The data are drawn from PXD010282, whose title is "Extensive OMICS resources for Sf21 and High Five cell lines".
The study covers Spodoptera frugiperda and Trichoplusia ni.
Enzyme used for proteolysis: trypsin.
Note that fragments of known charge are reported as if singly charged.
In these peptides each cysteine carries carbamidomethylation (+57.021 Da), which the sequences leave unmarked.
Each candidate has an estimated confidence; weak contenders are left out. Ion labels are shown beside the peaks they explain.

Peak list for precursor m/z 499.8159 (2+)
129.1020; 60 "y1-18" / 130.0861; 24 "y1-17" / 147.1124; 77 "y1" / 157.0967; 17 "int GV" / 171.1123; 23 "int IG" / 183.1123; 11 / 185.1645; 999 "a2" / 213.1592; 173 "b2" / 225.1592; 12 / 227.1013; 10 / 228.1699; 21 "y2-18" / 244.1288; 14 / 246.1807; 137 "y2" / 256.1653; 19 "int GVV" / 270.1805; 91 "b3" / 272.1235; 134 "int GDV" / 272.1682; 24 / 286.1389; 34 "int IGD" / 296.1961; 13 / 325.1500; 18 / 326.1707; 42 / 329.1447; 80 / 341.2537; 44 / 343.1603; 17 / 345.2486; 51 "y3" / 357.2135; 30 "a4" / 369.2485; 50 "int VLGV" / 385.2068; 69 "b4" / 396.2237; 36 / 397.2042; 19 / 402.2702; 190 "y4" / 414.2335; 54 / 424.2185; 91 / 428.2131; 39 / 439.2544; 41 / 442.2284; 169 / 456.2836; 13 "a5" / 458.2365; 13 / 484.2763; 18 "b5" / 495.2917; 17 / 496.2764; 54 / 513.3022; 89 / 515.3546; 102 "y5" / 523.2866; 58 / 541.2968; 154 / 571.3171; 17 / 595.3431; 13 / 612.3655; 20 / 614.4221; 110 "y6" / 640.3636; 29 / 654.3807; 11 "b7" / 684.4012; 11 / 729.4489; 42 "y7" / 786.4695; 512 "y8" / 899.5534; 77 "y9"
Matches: {"VIGDVLGVVK": "99%"}
PTMs: none
Formula: C46H83N11O13
Monoisotopic mass: 997.6172 Da
Intensity explained: 72%
Residues whose order the peaks leave open: none